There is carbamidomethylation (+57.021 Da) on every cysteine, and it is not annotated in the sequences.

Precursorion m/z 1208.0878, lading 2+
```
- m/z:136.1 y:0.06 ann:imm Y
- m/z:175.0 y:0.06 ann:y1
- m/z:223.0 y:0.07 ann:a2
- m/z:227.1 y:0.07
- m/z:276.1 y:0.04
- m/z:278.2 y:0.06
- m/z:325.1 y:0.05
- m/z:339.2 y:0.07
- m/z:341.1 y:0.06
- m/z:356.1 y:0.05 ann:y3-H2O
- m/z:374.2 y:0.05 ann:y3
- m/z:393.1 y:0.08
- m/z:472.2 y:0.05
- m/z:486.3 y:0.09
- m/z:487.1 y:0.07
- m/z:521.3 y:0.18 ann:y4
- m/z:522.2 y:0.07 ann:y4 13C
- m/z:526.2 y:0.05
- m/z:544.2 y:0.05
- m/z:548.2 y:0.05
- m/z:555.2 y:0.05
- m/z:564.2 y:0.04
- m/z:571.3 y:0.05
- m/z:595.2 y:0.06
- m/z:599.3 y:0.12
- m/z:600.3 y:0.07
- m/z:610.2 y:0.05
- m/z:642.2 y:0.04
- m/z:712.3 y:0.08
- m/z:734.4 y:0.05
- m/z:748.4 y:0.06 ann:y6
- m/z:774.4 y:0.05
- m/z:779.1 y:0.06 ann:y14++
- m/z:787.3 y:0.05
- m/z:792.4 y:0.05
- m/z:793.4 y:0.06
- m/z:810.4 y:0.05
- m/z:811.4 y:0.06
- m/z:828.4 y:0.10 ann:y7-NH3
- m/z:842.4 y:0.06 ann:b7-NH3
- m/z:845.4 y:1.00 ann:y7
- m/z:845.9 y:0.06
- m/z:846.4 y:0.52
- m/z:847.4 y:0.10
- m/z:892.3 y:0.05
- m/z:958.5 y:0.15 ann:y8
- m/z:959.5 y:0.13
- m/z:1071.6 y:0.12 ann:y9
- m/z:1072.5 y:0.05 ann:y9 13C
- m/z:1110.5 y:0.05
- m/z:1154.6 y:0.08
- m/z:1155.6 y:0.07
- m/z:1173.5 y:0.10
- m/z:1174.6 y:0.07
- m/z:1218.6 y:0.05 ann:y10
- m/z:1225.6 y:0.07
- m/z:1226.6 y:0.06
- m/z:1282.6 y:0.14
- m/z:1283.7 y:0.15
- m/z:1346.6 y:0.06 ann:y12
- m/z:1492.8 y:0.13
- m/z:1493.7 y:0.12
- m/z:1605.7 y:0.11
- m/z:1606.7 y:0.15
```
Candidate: SYYNDESPLGAM[Oxidation]IIPNIFQAR
Assignment confidence: very strong
Modified residues: oxidation on M12
Molecular formula: C108H163N27O34S
Precursor error: +1.4 ppm
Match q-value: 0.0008
Source protein: RNAse R (Tery_1511, Q115M8)
Species: Trichodesmium erythraeum
Observed mass: 2414.161 Da
Residues the ladder does not order: S1-S7, P8-L9, G10-A11, N16-I17, Q19-A20

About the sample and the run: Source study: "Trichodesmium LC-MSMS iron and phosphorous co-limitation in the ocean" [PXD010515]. The biological source of the sample is Trichodesmium erythraeum IMS101. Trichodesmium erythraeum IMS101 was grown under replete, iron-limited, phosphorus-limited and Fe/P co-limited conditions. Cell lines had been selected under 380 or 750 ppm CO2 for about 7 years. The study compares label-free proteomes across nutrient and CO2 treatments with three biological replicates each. Recorded for this sample: strain: IMS101. Protein cleavage by trypsin. The instrument in this experiment was Orbitrap Fusion. Fragment masses are of low resolution, good to about 0.5 m/z.